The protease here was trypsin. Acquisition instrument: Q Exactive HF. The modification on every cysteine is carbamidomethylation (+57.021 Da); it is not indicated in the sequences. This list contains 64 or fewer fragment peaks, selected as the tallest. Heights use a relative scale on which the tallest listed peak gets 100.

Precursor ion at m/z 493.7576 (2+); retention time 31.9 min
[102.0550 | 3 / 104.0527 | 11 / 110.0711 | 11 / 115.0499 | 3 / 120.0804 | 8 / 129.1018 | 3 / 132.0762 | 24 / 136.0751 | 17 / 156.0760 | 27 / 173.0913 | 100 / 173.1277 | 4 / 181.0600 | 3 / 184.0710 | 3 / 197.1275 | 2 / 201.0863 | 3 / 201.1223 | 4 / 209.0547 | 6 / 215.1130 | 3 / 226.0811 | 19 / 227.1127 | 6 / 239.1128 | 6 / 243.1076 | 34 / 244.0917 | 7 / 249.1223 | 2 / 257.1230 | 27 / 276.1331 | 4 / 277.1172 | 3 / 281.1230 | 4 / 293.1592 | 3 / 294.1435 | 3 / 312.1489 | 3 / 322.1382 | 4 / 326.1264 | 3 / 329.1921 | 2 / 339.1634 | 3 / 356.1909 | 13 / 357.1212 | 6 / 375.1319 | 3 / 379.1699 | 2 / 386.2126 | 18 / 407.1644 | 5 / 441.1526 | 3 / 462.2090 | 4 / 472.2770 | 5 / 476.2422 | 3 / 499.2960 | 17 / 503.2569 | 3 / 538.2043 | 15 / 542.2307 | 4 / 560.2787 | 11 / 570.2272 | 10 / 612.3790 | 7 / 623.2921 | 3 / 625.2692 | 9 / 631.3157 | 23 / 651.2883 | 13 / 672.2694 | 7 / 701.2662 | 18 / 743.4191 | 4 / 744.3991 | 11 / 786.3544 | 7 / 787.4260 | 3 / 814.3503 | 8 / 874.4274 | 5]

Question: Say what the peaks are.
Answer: 226.0811 -> b2-H2O | 386.2126 -> y4 | 499.2960 -> y5 | 104.0527 -> immonium M | 244.0917 -> b2 | 612.3790 -> y6 | 357.1212 -> b3-H2O | 743.4191 -> y7 | 375.1319 -> b3 | 102.0550 -> a1 | 215.1130 -> y2-NH3 | 329.1921 -> y3

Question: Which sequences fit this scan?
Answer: ENMLLGPGR
Probability correct: 0.99

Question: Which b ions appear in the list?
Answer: b2 and b3.

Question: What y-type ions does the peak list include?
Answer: y3, y4, y5, y6 and y7.

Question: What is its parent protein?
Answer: Acyl-CoA dehydrogenase family member 10-like (LOC116292790, A0A6P8HTJ2, Actinia tenebrosa), residues 868 to 876.